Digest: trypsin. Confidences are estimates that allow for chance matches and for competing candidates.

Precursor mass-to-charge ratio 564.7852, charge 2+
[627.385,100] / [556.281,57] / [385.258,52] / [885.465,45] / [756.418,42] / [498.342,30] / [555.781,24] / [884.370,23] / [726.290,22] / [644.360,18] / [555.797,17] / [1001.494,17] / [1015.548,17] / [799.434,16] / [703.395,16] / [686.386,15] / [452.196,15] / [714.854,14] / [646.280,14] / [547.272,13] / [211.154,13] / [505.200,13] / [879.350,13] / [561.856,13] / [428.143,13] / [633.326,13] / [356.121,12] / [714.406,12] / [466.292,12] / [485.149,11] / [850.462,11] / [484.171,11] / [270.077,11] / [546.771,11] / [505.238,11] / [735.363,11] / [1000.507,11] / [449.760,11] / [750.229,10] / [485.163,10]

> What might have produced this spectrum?
QDEEEIPIR
Match confidence: 99%

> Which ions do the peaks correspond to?
y3 385.258 | b4-18 484.171 | b4-17 485.149 | y4 498.342 | precursor-18^2 555.781 | y5 627.385 | b6-18 726.290 | y6 756.418 | y7 885.465 | y8 1000.507

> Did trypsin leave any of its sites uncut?
There are none.

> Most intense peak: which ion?
The ion observed at m/z 627.385 is y5. It represents the last 5 residues (EIPIR), charge 1+.

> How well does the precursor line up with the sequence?
The error is +8.8 ppm relative to the theoretical m/z of 564.7802.

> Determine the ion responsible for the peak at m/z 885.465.
Ion: y7. m/z: 885.465. Corresponds to the last 7 residues (EEEIPIR), charge 1+.